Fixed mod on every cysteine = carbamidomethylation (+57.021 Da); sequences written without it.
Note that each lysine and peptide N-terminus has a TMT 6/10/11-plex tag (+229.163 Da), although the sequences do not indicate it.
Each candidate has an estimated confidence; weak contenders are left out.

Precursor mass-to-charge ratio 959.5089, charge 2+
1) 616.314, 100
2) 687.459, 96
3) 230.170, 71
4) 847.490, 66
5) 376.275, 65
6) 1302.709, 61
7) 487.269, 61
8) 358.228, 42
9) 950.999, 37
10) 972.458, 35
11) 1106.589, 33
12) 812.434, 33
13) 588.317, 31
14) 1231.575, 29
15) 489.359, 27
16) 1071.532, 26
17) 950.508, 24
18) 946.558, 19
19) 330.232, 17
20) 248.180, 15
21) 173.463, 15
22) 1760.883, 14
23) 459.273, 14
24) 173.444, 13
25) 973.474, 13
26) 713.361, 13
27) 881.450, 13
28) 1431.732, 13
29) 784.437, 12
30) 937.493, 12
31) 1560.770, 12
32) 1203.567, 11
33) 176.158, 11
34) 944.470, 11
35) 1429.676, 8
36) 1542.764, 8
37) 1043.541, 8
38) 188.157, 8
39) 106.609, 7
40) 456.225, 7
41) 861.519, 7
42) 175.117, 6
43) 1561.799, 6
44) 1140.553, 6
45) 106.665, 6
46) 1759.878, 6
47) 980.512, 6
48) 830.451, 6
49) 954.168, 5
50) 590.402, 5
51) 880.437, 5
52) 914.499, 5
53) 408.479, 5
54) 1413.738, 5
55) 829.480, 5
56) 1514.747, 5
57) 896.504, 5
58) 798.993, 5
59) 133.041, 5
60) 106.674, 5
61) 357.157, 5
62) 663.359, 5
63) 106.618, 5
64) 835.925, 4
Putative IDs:
  QEEPVCVCPTLK	0.99
Modified residues: only the fixed ones | Molecular formula: C77[13C]8H142N18[15N]2O25S2 | Precursor error: -3.8 ppm | Share of listed intensity explained: 76% | Bonds covered: 11 of 11 | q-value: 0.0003 | Protein's organism: Arabidopsis thaliana | Order not shown by the fragments: none
Peaks accounted for:
133.041	immonium C(cam)
230.170	intact tag
330.232	a1
357.157	int PVC
358.228	b1
376.275	y1
456.225	int PVCV
459.273	a2
487.269	b2
489.359	y2
588.317	a3
590.402	y3
616.314	b3
687.459	y4
713.361	b4
784.437	a5
812.434	b5
829.480	y5-H2O
847.490	y5
944.470	a6
946.558	y6
950.508	precursor-H2O^2
950.999	precursor-NH3^2
972.458	b6
1043.541	a7
1071.532	b7
1106.589	y7
1302.709	y9
1413.738	y10-H2O
1429.676	b10

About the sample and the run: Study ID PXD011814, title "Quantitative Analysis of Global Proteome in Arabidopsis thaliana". Sample source (organism): Arabidopsis thaliana. Experimental condition: material: seedling. Proteins were digested with trypsin. Run on Q Exactive, fragmented with HCD.